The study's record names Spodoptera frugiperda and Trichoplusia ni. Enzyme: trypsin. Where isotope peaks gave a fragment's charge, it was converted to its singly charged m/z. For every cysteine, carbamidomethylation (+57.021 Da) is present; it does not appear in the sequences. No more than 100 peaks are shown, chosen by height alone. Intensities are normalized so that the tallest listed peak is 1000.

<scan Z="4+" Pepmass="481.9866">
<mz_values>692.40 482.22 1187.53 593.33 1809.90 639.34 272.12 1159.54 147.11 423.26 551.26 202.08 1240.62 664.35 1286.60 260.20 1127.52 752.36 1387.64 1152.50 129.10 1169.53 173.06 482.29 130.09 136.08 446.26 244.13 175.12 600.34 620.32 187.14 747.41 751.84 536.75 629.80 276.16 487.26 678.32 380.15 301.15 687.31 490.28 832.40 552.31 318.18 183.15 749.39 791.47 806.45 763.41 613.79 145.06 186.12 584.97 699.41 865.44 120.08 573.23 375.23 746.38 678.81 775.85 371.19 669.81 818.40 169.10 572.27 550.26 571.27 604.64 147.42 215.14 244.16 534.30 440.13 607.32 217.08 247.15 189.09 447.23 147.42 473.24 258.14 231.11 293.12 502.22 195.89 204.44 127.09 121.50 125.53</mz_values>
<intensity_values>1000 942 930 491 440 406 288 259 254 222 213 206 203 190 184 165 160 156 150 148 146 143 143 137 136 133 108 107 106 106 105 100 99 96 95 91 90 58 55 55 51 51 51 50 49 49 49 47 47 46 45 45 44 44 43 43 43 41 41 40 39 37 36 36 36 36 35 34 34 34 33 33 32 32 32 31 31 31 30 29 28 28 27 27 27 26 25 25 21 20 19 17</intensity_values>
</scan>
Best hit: DGDRELSREEVSEYLK 0.99
Elemental formula: C80H129N23O32; Theoretical neutral mass: 1923.9174 Da; Precursor error: -0.1 ppm; Explained intensity: 38%; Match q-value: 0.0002; Measured neutral mass: 1923.917 Da
Matched peaks: 147.11 is y1; 260.20 is y2; 423.26 is y3; 552.31 is y4; 639.34 is y5; 620.32 is y10^2; 584.97 is y14^3; 1809.90 is y15; 173.06 is b2; 573.23 is b5; 1187.53 is b10; 1286.60 is b11; 687.31 is b12^2; 751.84 is b13^2; 129.10 is y1-H2O; 130.09 is y1-NH3; 534.30 is y4-H2O; 1169.53 is b10-H2O; 678.32 is b12-H2O^2; 678.81 is b12-NH3^2; 145.06 is a2; 1159.54 is a10; 380.15 is int SEY; 136.08 is immonium Y